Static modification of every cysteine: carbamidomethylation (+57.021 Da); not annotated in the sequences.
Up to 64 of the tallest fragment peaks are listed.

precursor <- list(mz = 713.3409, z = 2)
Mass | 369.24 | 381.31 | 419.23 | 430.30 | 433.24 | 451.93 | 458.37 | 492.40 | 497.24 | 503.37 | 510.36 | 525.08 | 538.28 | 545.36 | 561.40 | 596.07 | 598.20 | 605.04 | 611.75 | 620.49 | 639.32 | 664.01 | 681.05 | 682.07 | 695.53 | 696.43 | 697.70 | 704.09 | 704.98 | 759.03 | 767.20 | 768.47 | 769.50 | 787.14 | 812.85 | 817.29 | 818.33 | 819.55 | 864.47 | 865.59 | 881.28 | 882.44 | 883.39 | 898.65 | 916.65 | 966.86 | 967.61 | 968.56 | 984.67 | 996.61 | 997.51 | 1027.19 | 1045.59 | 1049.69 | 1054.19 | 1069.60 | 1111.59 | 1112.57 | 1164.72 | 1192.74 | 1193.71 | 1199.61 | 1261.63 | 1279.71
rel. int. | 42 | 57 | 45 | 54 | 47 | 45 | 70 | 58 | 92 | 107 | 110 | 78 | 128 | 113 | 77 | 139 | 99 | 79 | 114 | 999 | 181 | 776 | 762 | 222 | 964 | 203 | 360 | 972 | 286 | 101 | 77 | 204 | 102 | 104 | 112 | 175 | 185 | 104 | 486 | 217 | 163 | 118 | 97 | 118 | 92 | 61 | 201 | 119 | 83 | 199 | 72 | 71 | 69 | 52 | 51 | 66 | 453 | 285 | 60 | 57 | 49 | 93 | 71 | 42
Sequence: VSKDDLEEEFSK
Conf.: confident
Could also be: none
Modifications: none
Share of listed intensity explained: 51%
Bond coverage: 11 of 11
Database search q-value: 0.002
Neutral mass: 1424.667 Da
Peak annotations:
y3: 381.31
b4: 430.30
y4-H2O: 492.40
y4: 510.36
b5: 545.36
y10(2+): 620.49
y5: 639.32
y11(2+): 664.01
parent-H2O(2+): 704.09
y6: 768.47
y7-NH3: 864.47
y7-NH3+i: 865.59
y7: 881.28
y7+i: 882.44
b8-H2O: 898.65
b8: 916.65
y8: 996.61
y8+i: 997.51
b9: 1045.59
y9: 1111.59
y9+i: 1112.57
a10: 1164.72
b10: 1192.74
b10+i: 1193.71
b11-H2O: 1261.63
b11: 1279.71

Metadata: Taxonomy: Arabidopsis thaliana. The protein sample was treated with trypsin for digestion. Data were collected on LTQ Orbitrap Velos. Fragment m/z values are accurate only to about 0.5.